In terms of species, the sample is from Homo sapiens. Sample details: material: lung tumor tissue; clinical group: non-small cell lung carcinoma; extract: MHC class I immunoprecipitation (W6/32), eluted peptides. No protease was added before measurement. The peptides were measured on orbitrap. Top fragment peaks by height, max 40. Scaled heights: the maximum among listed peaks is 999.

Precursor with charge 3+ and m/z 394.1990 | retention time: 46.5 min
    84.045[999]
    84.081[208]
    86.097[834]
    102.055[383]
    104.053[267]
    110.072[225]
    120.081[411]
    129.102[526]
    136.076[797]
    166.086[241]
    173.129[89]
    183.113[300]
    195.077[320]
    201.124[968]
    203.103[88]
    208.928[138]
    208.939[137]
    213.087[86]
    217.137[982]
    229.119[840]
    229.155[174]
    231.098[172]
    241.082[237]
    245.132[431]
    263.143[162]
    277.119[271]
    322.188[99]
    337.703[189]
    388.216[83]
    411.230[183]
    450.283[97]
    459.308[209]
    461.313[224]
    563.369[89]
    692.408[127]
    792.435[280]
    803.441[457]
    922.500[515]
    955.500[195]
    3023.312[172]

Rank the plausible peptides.
* EETEELKRF (confidence 0.99)

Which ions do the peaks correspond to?
84.045  Imm-E-H2O
84.081  Imm-K-NH3
86.097  Imm-L/I
102.055  a1
120.081  Imm-F
166.086  y1
231.098  a2
241.082  b2-H2O
322.188  y2
337.703  y5-H2O(2+)
411.230  y6(2+)
450.283  y3
563.369  y4
692.408  y5
803.441  y6-H2O
922.500  y7

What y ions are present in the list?
y1, y2, y3, y4, y5, y6 and y7.

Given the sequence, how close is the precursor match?
The deviation from the calculated m/z of 394.1997 is -1.7 ppm.

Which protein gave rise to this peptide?
X-ray repair cross-complementing protein 6 (XRCC6, P12956), residues 332 to 340.